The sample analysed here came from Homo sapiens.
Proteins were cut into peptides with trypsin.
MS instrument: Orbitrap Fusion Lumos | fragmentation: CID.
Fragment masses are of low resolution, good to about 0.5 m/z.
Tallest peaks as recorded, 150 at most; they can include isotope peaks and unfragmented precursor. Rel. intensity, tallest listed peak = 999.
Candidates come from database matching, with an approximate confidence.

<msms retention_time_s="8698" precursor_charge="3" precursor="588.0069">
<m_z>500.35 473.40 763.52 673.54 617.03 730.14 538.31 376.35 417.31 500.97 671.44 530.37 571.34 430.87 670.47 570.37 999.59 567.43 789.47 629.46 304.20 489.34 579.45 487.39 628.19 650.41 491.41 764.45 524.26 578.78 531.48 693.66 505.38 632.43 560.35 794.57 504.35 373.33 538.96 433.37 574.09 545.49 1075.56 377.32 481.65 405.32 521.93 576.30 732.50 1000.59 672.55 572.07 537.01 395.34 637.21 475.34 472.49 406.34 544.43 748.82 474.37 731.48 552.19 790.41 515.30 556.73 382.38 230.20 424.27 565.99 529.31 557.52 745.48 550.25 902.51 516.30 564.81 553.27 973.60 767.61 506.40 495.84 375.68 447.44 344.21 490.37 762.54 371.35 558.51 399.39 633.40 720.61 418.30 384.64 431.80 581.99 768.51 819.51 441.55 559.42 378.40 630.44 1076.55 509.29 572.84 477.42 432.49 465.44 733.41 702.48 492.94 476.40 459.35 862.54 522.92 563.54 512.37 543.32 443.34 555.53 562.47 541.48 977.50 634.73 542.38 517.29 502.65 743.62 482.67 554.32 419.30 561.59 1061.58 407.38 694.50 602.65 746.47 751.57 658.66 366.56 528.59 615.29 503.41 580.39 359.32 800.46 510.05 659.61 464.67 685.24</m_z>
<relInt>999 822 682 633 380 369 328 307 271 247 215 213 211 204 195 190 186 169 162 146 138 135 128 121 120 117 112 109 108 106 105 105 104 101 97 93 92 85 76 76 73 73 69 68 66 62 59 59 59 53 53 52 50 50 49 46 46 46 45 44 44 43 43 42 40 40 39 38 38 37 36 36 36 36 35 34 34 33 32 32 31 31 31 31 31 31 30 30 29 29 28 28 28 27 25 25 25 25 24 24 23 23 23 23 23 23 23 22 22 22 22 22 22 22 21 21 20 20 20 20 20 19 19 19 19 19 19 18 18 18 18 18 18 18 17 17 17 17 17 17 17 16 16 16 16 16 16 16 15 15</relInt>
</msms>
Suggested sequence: [TMT6plex]-LYGSLPLC[Carbamidomethyl]VLLER, confident
PTMs: a TMT 6/10/11-plex tag on the N-terminus and carbamidomethylation on C8
Formula: C78[13C]4H137N18[15N]O21S
Calculated mass: 1761.0062 Da
Explained intensity: 44%
Bonds covered: 9 of 12
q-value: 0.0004
Neutral mass: 1760.999 Da
Order taken from the database: L1-S4
Annotation: 304.20 is y2+, 417.31 is y3+, 530.37 is y4+, 629.46 is y5+, 789.47 is y6+, 902.51 is y7+, 999.59 is y8+, 500.35 is y8++, 650.41 is b4+, 763.52 is b5+, 430.87 is b6++, 973.60 is b7+, 487.39 is b7++, 567.43 is b8++, 617.03 is b9++, 673.54 is b10++, 730.14 is b11++, 794.57 is b12++, 512.37 is y4-H2O+, 491.41 is y8-H2O++, 632.43 is b4-H2O+, 745.48 is b5-H2O+, 418.30 is y3+ iso1, 630.44 is y5+ iso1, 633.40 is b4-H2O+ iso1, 746.47 is b5-H2O+ iso1, 764.45 is b5+ iso1, 790.41 is y6+ iso1, 1000.59 is y8+ iso1